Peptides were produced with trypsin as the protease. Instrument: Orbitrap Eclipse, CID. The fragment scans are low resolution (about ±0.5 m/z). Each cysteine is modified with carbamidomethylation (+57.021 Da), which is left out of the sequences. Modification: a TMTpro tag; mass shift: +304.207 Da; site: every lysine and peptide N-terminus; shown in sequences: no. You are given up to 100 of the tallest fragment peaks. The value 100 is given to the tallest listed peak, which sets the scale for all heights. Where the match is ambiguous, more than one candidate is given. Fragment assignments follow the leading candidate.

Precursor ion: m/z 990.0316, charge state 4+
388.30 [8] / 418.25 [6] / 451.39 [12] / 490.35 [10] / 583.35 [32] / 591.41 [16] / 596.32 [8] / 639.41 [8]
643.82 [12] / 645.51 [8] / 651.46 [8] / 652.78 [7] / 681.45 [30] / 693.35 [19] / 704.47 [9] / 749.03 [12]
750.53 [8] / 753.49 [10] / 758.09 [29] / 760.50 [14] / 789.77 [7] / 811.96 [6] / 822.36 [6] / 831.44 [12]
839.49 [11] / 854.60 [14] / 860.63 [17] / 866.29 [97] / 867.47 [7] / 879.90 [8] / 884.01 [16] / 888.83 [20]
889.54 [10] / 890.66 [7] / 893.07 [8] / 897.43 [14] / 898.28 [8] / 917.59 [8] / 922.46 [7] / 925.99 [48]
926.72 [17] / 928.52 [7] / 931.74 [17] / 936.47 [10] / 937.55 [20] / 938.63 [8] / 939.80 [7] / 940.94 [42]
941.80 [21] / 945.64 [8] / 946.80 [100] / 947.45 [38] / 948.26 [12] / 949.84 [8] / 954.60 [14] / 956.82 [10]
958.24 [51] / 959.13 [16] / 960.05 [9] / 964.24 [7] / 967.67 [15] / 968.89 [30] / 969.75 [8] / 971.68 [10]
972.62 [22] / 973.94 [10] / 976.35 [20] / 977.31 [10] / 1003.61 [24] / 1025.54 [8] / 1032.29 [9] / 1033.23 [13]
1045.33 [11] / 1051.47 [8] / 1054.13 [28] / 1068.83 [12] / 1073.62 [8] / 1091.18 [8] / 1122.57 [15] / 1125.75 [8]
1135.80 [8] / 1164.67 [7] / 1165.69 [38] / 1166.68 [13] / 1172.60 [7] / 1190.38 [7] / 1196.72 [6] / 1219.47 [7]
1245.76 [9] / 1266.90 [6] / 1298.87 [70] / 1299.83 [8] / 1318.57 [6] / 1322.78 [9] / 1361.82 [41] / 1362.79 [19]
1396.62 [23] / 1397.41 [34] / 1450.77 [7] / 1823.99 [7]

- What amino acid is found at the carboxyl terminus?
  K, that is, lysine.

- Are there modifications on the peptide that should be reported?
  No, there is none to report.

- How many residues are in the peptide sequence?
  Residues: 29.

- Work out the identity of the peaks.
  y1 at 451.39; y8++ at 583.35; y3 at 639.41; y10++ at 681.45; y4 at 753.49; y5 at 866.29; y5 isotope at 867.47; b6 at 922.46; y12++ at 925.99; b15++ at 946.80; b16++ at 1003.61; y14++ at 1033.23; b17-H2O++ at 1045.33; b7 at 1051.47; b17++ at 1054.13; y15++ or y7 at 1068.83; b18-H2O++ at 1073.62; b8 at 1122.57; y16++ at 1125.75; y8 at 1165.69; y8 isotope at 1166.68; y17++ at 1190.38; b19++ at 1298.87; y19++ at 1318.57; b10 at 1322.78; y10 at 1361.82; y10 isotope at 1362.79; b21++ at 1396.62; b11 at 1450.77

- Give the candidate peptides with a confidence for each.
  STGDWAEASLQQENAITGKPVPDSLNSTK
Posterior probability: 99%

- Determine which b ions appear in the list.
  b6, b7, b8, b10, b11, b15, b16, b17, b19 and b21.

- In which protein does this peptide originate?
  Reticulon-3 (RTN3, O95197), residues 401 to 429.

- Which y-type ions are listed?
  y1, y3, y4, y5, y8, y10, y12, y14, y16, y17 and y19.